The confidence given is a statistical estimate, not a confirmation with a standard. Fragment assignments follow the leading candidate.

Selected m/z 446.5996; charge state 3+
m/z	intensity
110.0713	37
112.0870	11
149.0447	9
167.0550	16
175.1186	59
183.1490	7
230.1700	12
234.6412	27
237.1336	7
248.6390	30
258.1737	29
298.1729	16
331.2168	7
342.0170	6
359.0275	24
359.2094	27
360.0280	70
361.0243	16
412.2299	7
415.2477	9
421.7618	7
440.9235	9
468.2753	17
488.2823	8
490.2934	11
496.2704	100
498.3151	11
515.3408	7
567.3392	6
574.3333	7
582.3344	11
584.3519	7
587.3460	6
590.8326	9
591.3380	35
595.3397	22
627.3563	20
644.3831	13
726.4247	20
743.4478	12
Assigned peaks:
110.0713 immonium H
112.0870 immonium R-NH3
175.1186 y1
230.1700 whole tag
237.1336 int. HV
248.6390 b2²⁺
258.1737 y4²⁺
298.1729 b3²⁺
331.2168 y2
359.2094 b1
412.2299 b5²⁺
421.7618 y7²⁺
440.9235 prec-NH3³⁺
468.2753 a2
490.2934 y8²⁺
496.2704 b2
498.3151 y4-NH3
515.3408 y4
567.3392 a3
582.3344 b8²⁺
595.3397 b3
627.3563 y5-NH3
644.3831 y5
726.4247 y6-NH3
743.4478 y6
ID: (tmt)-EHVVEALRR
Estimated confidence: 0.99
Not ruled out: none
PTMs: a TMT 6/10/11-plex tag on the N-terminus | Formula: C55[13C]4H101N18[15N]O16 | Monoisotopic mass: 1336.7778 Da | Intensity explained: 66% | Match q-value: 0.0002 | Protein: Large ribosomal subunit protein uL16 (RPL10, Q08200) | Taxon: Gallus gallus | Measured neutral mass: 1336.777 Da | Residues whose order the peaks leave open: A6-L7

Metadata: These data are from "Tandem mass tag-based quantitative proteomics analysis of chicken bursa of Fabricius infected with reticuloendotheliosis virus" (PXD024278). The sample originates from Gallus gallus. Conditions of this sample: strain: specific-pathogen-free chicken; material: bursa of Fabricius; fraction: 5. Cleaved with trypsin. Instrument = Q Exactive Plus; fragmentation = HCD.